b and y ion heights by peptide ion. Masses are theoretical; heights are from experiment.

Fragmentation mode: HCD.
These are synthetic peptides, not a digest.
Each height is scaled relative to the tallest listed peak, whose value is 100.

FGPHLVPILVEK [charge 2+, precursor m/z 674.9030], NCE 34
147.113 45 y1
205.097 16 b2
276.155 45 y2
374.711 14 b7^2+
375.224 29 y3
439.209 15 b4
487.795 11 b9^2+
488.308 12 y4
524.332 15 y9^2+
552.293 42 b5
572.858 15 y10^2+
601.369 9 y11^2+
651.361 100 b6
698.445 48 y6
748.414 5 b7
797.513 34 y7
861.498 47 b8
910.597 28 y8
974.582 48 b9
1047.656 12 y9
1073.651 18 b10
1202.693 5 b11

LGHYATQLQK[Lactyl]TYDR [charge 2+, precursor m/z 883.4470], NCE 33
175.119 38 y1
290.146 4 y2
308.172 92 b3
453.209 6 y3
471.235 19 b4
542.272 21 b5
554.257 14 y4
643.320 9 b6
754.373 13 y5
771.378 8 b7
798.394 25 y12^2+
826.905 10 y13^2+
882.432 22 y6
884.462 4 b8
995.516 35 y7
1012.521 4 b9
1123.574 29 y8
1224.622 71 y9
1295.659 100 y10
1458.722 89 y11

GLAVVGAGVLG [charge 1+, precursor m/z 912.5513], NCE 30
171.113 12 b2
189.123 8 y2
242.150 68 b3
288.192 3 y3
341.218 100 b4
440.287 25 b5
473.272 9 y6
497.308 31 b6
568.345 28 b7
572.340 13 y7
625.367 82 b8
724.435 31 b9
837.519 4 b10

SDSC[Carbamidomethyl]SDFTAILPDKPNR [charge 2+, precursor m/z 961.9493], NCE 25
175.119 5 y1
290.098 2 b3
386.215 23 y3
450.129 5 b4
514.310 37 y4
537.161 2 b5
562.825 2 y10^2+
629.337 4 y5
636.359 7 y11^2+
652.188 13 b6
726.389 100 y6
737.388 3 y13^2+
799.256 7 b7
817.404 4 y14^2+
839.473 53 y7
860.920 32 y15^2+
900.304 7 b8
952.557 20 y8
971.341 15 b9
1023.595 22 y9
1084.425 19 b10
1124.642 22 y10
1197.509 17 b11
1271.711 10 y11
1386.738 6 y12
1409.589 2 b13
1473.770 5 y13

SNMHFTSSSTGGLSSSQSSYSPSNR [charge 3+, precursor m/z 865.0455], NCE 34
175.119 37 y1
202.082 8 b2
289.162 3 y2
376.194 5 y3
470.182 25 b4
473.247 80 y4
490.201 2 b9^2+
560.279 67 y5
597.746 8 b12^2+
617.250 24 b5
697.804 5 b14^2+
718.298 20 b6
723.342 47 y6
805.330 12 b7
810.374 61 y7
892.362 6 b8
892.381 6 b18^2+
897.406 100 y8
1025.465 33 y9
1080.442 7 b10
1112.497 38 y10
1137.463 7 b11
1194.484 58 b12
1199.529 40 y11
1286.561 41 y12
1307.568 18 b13
1394.600 5 b14
1513.688 4 y15

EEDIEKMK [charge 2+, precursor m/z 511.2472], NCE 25
147.113 29 y1
259.092 34 b2
278.153 21 y2
324.691 11 y5^2+
374.119 13 b3
382.205 26 y6^2+
406.248 38 y3
446.726 21 y7^2+
487.203 5 b4
535.291 71 y4
616.246 8 b5
648.375 33 y5
763.402 100 y6
875.382 22 b7
892.444 8 y7

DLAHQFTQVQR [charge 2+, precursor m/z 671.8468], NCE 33
175.119 12 y1
229.118 20 b2
300.155 2 b3
303.178 7 y2
402.246 6 y3
407.198 1 b7^2+
437.214 20 b4
453.743 1 y7^2+
471.227 1 b8^2+
520.762 1 b9^2+
522.273 54 y8^2+
530.305 8 y4
557.791 16 y9^2+
565.273 15 b5
614.333 6 y10^2+
631.352 25 y5
712.341 5 b6
778.421 71 y6
813.389 2 b7
906.479 100 y7
941.448 3 b8
1040.516 3 b9
1043.538 28 y8
1114.575 11 y9
1168.575 1 b10

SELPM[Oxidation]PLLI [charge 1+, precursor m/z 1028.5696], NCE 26
245.186 3 y2
427.219 6 b4
455.323 39 y4
574.254 17 b5
671.307 4 b6
699.411 100 y6
784.391 21 b7
812.495 10 y7
897.475 45 b8

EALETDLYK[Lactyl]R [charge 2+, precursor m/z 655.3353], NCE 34
175.119 100 y1
201.087 38 b2
314.171 6 b3
375.235 13 y2
538.298 27 y3
651.382 33 y4
766.409 36 y5
867.457 60 y6
996.500 39 y7
1109.584 16 y8